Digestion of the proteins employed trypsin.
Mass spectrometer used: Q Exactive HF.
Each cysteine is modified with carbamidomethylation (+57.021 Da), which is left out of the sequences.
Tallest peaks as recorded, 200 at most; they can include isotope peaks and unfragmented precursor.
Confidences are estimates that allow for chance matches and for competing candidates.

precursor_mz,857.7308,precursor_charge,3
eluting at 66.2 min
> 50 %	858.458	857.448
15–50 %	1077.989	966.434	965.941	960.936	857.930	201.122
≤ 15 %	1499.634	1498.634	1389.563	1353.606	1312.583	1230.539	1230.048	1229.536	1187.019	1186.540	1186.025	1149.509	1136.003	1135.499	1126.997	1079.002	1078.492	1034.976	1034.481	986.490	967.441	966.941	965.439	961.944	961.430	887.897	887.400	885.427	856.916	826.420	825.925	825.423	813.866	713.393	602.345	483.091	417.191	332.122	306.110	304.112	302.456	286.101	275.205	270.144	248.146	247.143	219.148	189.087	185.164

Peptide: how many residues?
Length: 21 residues.

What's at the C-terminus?
Lysine (K)

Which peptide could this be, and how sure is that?
LSTDSFFFKGEYM[+31.9898]TGDQFYKK
Match confidence: 90%

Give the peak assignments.
int. ST	189.087
b2	201.122
y2	275.205
int. STD-18	286.101
int. STD	304.112
b4	417.191
y5	713.393
y13(2+)	813.866
y7	885.427
y14(2+)	887.400
y14(2+) 13C	887.897
y15(2+)	960.936
y15(2+) 13C	961.430
y8	986.490
y16(2+)	1034.481
y16(2+) 13C	1034.976
y17(2+)	1077.989
y17(2+) 13C	1078.492
y17(2+) 13C2	1079.002
y18-17(2+)	1126.997
y18(2+)	1135.499
y18(2+) 13C	1136.003
y9	1149.509
y19(2+)	1186.025
y20(2+)	1229.536
y20(2+) 13C	1230.048
y10	1312.583
y12	1498.634
y12 13C	1499.634

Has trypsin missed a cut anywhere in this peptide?
2 altogether: after K9 and K20.